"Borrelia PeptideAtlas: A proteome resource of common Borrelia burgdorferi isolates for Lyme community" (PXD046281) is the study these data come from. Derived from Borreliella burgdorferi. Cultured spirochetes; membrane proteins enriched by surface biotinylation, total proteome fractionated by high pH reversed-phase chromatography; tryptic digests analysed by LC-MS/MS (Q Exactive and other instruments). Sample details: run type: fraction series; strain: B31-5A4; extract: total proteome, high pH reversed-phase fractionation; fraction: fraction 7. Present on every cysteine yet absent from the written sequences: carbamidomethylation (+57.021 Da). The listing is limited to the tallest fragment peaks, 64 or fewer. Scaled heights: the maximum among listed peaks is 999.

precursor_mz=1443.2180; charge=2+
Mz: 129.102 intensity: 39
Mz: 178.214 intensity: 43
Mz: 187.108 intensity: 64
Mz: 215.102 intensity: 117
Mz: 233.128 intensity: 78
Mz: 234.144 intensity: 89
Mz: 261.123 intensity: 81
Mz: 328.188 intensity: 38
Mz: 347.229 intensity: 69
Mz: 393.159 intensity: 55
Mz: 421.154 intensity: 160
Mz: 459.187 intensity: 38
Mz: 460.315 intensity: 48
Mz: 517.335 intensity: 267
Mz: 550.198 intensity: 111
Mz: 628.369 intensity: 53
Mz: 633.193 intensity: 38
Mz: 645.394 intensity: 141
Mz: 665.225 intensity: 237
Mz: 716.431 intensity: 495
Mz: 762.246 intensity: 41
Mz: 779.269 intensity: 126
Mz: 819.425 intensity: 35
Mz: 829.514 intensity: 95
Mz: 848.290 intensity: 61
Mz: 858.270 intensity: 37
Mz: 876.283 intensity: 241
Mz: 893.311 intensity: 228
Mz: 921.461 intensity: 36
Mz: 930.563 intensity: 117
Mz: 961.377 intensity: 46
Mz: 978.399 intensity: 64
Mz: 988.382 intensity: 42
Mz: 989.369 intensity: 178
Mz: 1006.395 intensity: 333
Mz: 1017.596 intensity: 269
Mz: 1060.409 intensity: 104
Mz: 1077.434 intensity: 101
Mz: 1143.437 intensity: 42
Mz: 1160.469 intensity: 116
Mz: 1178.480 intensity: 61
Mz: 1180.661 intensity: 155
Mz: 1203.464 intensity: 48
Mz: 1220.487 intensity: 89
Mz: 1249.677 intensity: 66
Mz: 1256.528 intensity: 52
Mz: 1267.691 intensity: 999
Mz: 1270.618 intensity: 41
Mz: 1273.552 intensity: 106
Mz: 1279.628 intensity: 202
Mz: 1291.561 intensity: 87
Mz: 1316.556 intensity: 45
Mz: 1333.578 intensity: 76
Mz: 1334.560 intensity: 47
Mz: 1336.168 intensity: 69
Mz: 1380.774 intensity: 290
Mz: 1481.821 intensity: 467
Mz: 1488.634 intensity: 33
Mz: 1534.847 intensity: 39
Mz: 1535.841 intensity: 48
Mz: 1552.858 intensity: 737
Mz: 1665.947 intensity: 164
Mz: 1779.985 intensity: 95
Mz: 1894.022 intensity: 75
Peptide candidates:
1. DVIPYCEDNNIATISYSTIAQGLLSK (0.99)
Calculated monoisotopic mass: 2884.4164 Da; Precursor error: +1.7 ppm; Share of listed intensity explained: 75%; Backbone bonds with an ion: 19 of 25
Peak labels:
| m/z | ion |
|---|---|
| 129.102 | y_1-H2O+ |
| 187.108 | a_2+ |
| 215.102 | b_2+ |
| 233.128 | internal PY-CO |
| 234.144 | y_2+ |
| 261.123 | internal PY |
| 328.188 | b_3+ |
| 347.229 | y_3+ |
| 421.154 | internal PYC |
| 460.315 | y_4+ |
| 517.335 | y_5+ |
| 550.198 | internal PYCE |
| 628.369 | y_6-NH3+ |
| 645.394 | y_6+ |
| 665.225 | internal PYCED |
| 716.431 | y_7+ |
| 779.269 | internal PYCEDN |
| 829.514 | y_8+ |
| 930.563 | y_9+ |
| 1017.596 | y_10+ |
| 1180.661 | y_11+ |
| 1203.464 | b_10-NH3+ |
| 1220.487 | b_10+ |
| 1249.677 | y_12-H2O+ |
| 1267.691 | y_12+ |
| 1270.618 | y_23-H2O++ |
| 1279.628 | y_23++ |
| 1316.556 | b_11-NH3+ |
| 1333.578 | b_11+ |
| 1334.560 | b_11+ isotope |
| 1336.168 | y_24++ |
| 1380.774 | y_13+ |
| 1481.821 | y_14+ |
| 1488.634 | b_13-NH3+ |
| 1534.847 | y_15-H2O+ |
| 1535.841 | y_15-NH3+ |
| 1552.858 | y_15+ |
| 1665.947 | y_16+ |
| 1779.985 | y_17+ |
| 1894.022 | y_18+ |